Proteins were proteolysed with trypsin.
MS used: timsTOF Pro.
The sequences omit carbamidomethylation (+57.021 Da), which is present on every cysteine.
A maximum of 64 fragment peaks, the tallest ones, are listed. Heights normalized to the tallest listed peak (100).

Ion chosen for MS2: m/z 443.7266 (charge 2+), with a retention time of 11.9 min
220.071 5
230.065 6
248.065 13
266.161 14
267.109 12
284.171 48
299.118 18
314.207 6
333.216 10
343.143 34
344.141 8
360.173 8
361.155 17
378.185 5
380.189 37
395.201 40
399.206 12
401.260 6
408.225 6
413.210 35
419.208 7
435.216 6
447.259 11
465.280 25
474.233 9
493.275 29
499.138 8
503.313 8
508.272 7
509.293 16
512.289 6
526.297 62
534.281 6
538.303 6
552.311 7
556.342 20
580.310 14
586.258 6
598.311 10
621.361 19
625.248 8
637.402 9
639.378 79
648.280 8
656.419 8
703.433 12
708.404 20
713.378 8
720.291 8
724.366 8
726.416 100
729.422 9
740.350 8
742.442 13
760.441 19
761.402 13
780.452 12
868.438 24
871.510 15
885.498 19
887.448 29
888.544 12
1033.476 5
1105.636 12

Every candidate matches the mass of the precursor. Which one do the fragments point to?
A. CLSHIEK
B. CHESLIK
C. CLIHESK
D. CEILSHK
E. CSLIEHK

E

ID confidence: high
Annotation: 220.07 is a2+, 248.07 is b2+, 266.16 is y2-H2O+, 267.11 is internal EH, 284.17 is y2+, 314.21 is internal SLI, 343.14 is b3-H2O+, 361.16 is b3+, 380.19 is internal IEH, 395.20 is y3-H2O+, 413.21 is y3+, 435.22 is precursor-NH3++, 474.23 is b4+, 493.28 is internal LIEH, 526.30 is y4+, 621.36 is y5-H2O+, 639.38 is y5+, 708.40 is y6-H2O+, 726.42 is y6+, 740.35 is b6+